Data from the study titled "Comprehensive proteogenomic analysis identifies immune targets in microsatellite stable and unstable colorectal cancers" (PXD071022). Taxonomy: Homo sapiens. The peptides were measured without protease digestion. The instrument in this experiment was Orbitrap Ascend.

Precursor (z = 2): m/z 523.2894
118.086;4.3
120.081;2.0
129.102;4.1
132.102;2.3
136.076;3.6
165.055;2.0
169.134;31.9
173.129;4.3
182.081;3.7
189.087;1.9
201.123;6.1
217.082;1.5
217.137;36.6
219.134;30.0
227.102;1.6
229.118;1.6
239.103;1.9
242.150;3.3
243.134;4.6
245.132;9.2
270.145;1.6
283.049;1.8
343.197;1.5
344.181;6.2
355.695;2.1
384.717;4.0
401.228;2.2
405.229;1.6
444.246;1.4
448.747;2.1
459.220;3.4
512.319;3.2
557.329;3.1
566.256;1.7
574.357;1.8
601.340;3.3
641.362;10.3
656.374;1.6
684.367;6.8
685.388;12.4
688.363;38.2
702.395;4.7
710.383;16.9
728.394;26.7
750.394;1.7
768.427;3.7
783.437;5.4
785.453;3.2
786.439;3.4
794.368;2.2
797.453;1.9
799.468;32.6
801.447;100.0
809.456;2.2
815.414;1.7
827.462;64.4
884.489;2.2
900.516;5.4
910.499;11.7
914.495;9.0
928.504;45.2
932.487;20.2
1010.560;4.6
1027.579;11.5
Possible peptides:
1) LMISRTPEV (0.99)
Modifications: none
Formula: C45H80N12O14S
Calculated monoisotopic mass: 1044.5638 Da
Precursor mass error: +0.5 ppm
Matched intensity: 37%
Measured neutral mass: 1044.564 Da
Identified fragments: 118.086 (y(1)); 173.129 (IS-CO internal); 201.123 (IS internal); 217.137 (a(2)); 227.102 (PE internal); 229.118 (y(2)-H2O); 245.132 (b(2)); 344.181 (y(3)); 401.228 (y(7)++); 688.363 (y(6)); 702.395 (b(6)); 783.437 (y(7)-H2O); 801.447 (y(7)); 932.487 (y(8))